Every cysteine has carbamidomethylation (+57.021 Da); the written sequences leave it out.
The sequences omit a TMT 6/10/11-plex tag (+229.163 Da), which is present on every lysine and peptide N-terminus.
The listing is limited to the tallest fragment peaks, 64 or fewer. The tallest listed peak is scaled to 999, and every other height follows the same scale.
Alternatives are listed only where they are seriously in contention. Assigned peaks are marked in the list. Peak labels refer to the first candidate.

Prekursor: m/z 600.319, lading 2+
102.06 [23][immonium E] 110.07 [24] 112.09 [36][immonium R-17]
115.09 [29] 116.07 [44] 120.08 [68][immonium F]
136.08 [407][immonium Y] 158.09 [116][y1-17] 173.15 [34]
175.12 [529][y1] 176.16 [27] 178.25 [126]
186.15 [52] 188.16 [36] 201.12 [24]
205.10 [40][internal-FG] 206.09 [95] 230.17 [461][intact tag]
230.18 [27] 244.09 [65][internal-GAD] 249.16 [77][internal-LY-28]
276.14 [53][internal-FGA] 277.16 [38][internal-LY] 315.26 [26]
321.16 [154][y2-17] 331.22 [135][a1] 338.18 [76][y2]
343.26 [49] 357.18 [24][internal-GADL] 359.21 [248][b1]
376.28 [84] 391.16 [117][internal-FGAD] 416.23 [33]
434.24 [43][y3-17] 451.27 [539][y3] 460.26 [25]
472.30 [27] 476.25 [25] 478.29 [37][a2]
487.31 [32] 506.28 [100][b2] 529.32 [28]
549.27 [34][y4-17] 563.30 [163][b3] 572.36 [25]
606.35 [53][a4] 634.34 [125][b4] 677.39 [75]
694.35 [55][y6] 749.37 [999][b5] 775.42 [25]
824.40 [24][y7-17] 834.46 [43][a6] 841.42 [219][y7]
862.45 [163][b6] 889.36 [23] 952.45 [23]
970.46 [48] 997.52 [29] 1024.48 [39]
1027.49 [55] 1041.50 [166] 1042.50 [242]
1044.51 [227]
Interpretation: EFGADLYR (near certain, 99%)
Modifications: only the fixed ones | Formula: C52[13C]4H83N12[15N]O16 | Cleavages seen: 7 of 7 | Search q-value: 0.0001

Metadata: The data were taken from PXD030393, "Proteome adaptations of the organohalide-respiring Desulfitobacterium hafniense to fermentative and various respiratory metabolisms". Sampled organism(s): Desulfitobacterium hafniense DCB-2. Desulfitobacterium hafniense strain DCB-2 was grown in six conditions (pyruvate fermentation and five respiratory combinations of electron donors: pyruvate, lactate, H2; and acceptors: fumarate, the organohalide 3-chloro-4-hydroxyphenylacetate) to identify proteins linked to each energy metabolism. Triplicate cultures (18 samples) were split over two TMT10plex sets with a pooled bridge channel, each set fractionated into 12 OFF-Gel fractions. Experimental condition: strain: DCB-2; material: cells; extract: OFF-Gel peptide fraction; fraction: 01. Protein cleavage by trypsin. For these measurements the instrument was Orbitrap Fusion Lumos and fragmentation was done by HCD.